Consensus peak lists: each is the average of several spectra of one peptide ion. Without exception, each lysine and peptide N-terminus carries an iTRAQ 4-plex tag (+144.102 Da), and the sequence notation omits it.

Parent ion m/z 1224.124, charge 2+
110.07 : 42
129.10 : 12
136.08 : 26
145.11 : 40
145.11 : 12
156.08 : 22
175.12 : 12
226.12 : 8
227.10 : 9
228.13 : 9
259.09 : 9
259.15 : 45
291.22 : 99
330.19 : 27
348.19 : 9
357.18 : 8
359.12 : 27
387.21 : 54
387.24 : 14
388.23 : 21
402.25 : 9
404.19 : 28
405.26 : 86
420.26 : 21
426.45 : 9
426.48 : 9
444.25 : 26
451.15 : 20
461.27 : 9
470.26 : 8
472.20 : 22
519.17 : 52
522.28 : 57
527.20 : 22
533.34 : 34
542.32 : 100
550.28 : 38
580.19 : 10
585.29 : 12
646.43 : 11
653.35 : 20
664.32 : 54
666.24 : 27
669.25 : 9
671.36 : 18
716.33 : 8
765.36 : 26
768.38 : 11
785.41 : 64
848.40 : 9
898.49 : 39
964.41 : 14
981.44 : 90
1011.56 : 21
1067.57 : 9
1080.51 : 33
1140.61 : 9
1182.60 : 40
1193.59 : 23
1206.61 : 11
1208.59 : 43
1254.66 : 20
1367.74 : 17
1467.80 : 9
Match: NAGYNTTDVLNELINEHNK
ID confidence: 99%
PTMs: only the fixed ones
Calculated mass: 2446.2332 Da
Share of listed intensity explained: 66%
Residues whose order the peaks leave open: T7-D8
Fragment ions: {"110.07": "Imm-H", "136.08": "Imm-Y", "145.11": "intact tag", "228.13": "int(LN)", "259.15": "b_1", "291.22": "y_1", "330.19": "b_2", "357.18": "int(LNE)", "387.21": "b_3", "388.23": "y_2-NH3", "405.26": "y_2", "470.26": "int(LNEL)", "522.28": "a_4", "542.32": "y_3", "550.28": "b_4", "653.35": "y_4-H2O", "664.32": "b_5", "671.36": "y_4", "765.36": "b_6", "768.38": "y_5-NH3", "785.41": "y_5", "848.40": "b_7-H2O", "898.49": "y_6", "964.41": "b_8-NH3", "981.44": "b_8", "1011.56": "y_7", "1080.51": "b_9", "1140.61": "y_8", "1193.59": "b_10", "1254.66": "y_9", "1367.74": "y_10"}

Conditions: Derived from Plasmodium falciparum. MS/MS fragmentation: HCD.